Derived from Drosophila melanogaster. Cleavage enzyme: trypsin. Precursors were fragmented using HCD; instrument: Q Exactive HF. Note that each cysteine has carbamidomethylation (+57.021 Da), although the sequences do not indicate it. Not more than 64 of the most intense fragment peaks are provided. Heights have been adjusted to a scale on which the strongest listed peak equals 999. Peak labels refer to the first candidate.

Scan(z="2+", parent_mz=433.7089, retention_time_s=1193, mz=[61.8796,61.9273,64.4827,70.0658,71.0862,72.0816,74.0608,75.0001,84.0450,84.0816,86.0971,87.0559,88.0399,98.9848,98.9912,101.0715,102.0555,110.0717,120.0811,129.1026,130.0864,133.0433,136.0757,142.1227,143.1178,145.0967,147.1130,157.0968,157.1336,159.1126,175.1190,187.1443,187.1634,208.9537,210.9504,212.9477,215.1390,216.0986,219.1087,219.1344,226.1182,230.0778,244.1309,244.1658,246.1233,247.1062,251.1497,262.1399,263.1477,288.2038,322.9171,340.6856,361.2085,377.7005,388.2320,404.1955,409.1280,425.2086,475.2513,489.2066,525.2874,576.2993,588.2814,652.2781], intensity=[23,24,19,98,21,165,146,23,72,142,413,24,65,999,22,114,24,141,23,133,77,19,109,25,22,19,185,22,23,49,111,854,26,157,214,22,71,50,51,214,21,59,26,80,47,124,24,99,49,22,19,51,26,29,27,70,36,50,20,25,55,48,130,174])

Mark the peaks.
147.1130: y1 | 244.1658: y2 | 404.1955: y3 | 652.2781: y5 | 215.1390: b2 | 129.1026: y1-H2O | 130.0864: y1-NH3 | 588.2814: y5-CH4SO | 74.0608: a1 | 187.1443: a2 | 70.0658: immonium P | 84.0816: immonium K-NH3 | 86.0971: immonium L/I | 133.0433: immonium C(cam)

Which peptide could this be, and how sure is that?
- TITM[Oxidation]CPK (very high)

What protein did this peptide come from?
Xaa-Pro aminopeptidase ApepP (ApepP, Q9VJG0), residues 555 to 561.

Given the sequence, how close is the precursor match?
The error is -0.6 ppm, given a calculated m/z of 433.7092.

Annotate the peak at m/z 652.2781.
Peak m/z 652.2781 -> y5: the last 5 residues (TMCPK), charge 1+.